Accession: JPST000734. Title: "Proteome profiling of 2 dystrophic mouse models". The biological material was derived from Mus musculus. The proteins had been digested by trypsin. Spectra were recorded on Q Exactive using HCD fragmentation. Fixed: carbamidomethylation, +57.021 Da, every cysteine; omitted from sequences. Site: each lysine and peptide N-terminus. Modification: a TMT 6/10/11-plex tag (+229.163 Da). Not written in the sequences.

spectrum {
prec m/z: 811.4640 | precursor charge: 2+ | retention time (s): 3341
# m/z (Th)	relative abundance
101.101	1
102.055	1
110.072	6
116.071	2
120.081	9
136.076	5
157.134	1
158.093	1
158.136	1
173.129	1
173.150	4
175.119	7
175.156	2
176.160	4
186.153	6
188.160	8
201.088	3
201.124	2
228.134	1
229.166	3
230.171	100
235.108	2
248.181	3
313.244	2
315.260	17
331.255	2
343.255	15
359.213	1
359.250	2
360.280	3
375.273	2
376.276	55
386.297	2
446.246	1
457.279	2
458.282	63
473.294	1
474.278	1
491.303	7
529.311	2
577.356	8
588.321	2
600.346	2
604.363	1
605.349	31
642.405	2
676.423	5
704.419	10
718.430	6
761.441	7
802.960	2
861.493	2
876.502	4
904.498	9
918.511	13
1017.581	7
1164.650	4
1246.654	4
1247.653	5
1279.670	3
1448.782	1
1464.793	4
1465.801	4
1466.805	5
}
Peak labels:
376.28 y1 +K
491.30 y2 +D
718.43 y4 +LN
861.49 y5 +E(me)
918.51 y6 +G
1164.65 y8 +FV
1279.67 y9 +D
343.26 b1 +I
458.28 b2 +D
605.35 b3 +F
704.42 b4 +V
761.44 b5 +G
904.50 b6 +E(me)
1017.58 b7 +L
1246.65 b9 +ND
359.25 y1-NH3
473.29 y2-H2O
474.28 y2-NH3
588.32 y3-NH3
315.26 a1
577.36 a3
676.42 a4
876.50 a6
201.09 internal-GE(me)
228.13 internal-LN
120.08 immonium F
230.17 tag ion
1247.65 b9 13C
Suggested sequence: IDFVGE(me)LNDK (highly likely, 90%)
Mods: methylation on E6 | Elemental formula: C68[13C]8H122N14[15N]2O22 | Calculated monoisotopic mass: 1620.9129 Da | Share of listed intensity explained: 80% | Cleavages seen: 9 of 9 | From protein: Puromycin-sensitive aminopeptidase (Npepps, Q11011) | Residues: 147-156